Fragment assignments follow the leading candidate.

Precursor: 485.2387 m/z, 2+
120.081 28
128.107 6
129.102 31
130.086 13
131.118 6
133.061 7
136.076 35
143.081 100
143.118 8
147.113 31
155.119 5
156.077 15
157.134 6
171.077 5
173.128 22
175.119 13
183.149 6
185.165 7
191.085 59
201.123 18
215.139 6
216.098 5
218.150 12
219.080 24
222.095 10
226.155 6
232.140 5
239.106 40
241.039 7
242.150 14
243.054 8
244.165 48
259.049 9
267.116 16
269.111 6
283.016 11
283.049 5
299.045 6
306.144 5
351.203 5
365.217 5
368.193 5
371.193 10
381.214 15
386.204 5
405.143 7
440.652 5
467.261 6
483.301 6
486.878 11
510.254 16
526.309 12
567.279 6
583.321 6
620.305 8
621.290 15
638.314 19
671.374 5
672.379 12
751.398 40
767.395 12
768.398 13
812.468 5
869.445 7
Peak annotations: y1 +K = 147.11; y2 +A = 218.15; y3 +Y = 381.21; y4 +E = 510.25; y5 +Q = 638.31; y6 +L = 751.40; b2 +SM = 219.08; y1-H2O = 129.10; y1-NH3 = 130.09; y2-NH3 = 201.12; y5-H2O = 620.31; y5-NH3 = 621.29; a2 = 191.09; int(LQE) = 371.19; immonium Y = 136.08
First choice: SMLQEYAK, very high
Monoisotopic mass: 968.4637 Da; Explained intensity: 38%; From protein: Exportin-2 (CSE1L, P55060); Location: 411-418; Measured neutral mass: 968.463 Da

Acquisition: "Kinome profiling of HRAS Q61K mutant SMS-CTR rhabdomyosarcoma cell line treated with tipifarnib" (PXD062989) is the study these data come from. Biological source: Homo sapiens. The proteins were cleaved with trypsin. MS/MS on Q Exactive HF, fragmentation by HCD.